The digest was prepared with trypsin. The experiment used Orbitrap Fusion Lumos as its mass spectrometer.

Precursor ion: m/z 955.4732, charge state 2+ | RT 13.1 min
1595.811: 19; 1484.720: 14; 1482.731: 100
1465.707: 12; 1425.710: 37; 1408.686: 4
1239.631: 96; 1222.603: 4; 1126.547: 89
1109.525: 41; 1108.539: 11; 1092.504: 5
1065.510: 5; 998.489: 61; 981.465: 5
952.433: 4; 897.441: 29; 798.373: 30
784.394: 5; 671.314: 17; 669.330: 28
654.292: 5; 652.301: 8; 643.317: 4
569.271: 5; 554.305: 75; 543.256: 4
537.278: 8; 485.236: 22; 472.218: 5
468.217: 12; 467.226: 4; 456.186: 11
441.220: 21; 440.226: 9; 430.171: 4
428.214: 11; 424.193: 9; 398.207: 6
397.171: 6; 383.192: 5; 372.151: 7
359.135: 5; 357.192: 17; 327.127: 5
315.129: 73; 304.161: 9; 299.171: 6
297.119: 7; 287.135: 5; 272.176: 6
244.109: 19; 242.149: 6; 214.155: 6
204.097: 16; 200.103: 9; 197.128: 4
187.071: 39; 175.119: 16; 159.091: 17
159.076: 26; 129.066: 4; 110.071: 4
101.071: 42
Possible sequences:
1) DAQIGWIQTVEDLHER (99%)
Modifications: none
Calculated mass: 1908.9330 Da
Residues whose order the peaks leave open: D1-A2
Annotated peaks: 101.071 = Q immonium, 110.071 = H immonium, 159.076 = a2+, 159.091 = W immonium, 175.119 = y1+, 187.071 = b2+, 200.103 = internal AQ, 214.155 = internal QI-CO, 242.149 = internal QI, 244.109 = internal GW, 287.135 = a3+, 297.119 = b3-H2O+, 299.171 = internal QIG, 304.161 = y2+, 315.129 = b3+, 357.192 = internal IGW, 424.193 = y3-NH3+, 428.214 = b4+, 441.220 = y3+, 467.226 = b5-H2O+, 485.236 = b5+, 537.278 = y4-NH3+, 554.305 = y4+, 643.317 = a6+, 652.301 = y5-NH3+, 654.292 = b6-NH3+, 669.330 = y5+, 671.314 = b6+, 784.394 = b7+, 798.373 = y6+, 897.441 = y7+, 981.465 = y8-NH3+, 998.489 = y8+, 1108.539 = y9-H2O+, 1109.525 = y9-NH3+, 1126.547 = y9+, 1222.603 = y10-NH3+, 1239.631 = y10+, 1408.686 = y11-NH3+, 1425.710 = y11+, 1465.707 = y12-NH3+, 1482.731 = y12+, 1595.811 = y13+